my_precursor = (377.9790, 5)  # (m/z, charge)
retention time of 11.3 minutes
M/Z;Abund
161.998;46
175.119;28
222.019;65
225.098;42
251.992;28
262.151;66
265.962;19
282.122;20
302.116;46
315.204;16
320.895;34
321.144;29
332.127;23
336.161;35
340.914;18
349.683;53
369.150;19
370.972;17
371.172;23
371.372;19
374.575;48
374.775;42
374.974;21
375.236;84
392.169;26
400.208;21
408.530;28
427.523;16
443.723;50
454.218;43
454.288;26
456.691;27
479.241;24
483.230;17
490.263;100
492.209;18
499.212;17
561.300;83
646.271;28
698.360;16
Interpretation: HSGSR[Deamidated]HHEASTHADISR (confidence 90%)
Chemical formula: C75H116N30O28; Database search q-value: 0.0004; Protein's organism: Homo sapiens; Neutral mass: 1884.859 Da
Assigned peaks:
* 175.12 = y1
* 225.10 = b2
* 262.15 = y2
* 282.12 = b3
* 349.68 = y6(2+)
* 369.15 = b4
* 374.58 = parent-NH3(5+)
* 374.78 = parent-NH3(5+) isotope
* 374.97 = parent-NH3(5+) 2nd isotope
* 375.24 = y3
* 392.17 = b7-NH3(2+)
* 400.21 = y7(2+)
* 408.53 = y11(3+)
* 443.72 = y8(2+)
* 454.22 = y12(3+)
* 456.69 = b8-NH3(2+)
* 479.24 = y9(2+)
* 490.26 = y4
* 492.21 = b9-NH3(2+)
* 561.30 = y5
* 646.27 = b6-NH3
* 698.36 = y6

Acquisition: In terms of species, the sample is from Homo sapiens. Sample conditions: material: reconstructed human epidermis. Enzymatic digestion was performed using trypsin. Acquisition was done on Q Exactive HF.